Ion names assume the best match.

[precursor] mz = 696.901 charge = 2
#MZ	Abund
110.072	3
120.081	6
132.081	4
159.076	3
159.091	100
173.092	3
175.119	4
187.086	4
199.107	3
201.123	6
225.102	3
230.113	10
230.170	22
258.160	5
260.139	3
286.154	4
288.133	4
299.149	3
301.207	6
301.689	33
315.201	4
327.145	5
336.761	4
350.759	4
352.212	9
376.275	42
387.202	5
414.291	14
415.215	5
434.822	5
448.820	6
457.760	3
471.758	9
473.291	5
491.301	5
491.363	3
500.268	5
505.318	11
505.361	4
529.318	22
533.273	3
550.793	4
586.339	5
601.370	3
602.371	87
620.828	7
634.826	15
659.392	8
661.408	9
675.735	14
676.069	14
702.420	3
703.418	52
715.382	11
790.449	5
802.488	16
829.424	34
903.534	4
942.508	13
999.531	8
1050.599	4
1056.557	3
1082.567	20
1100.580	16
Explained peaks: 120.08 -> imm(F) | 173.09 -> b(2) | 230.11 -> b(3) | 230.17 -> cleaved tag | 376.28 -> y(1) | 473.29 -> y(2)-H2O | 491.30 -> y(2) | 661.41 -> y(4) | 790.45 -> y(5) | 903.53 -> y(6) | 1050.60 -> y(7)
Best candidate: TAGIFLEGLDK[TMT6plex], probability 90%
Modified residues: a TMT 6/10/11-plex tag on K11 | Chemical formula: C61[13C]4H106N13[15N]O19 | Explained intensity: 15% | Bond coverage: 8 of 10 | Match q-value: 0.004 | Residues the ladder does not order: T1-A2, G8-L9

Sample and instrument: The sample originates from Oceanidesulfovibrio marinus. Recorded for this sample: run type: fraction series; strain: CS1; material: cells. The protease used was trypsin. Fragmentation: HCD; instrument: Q Exactive Plus.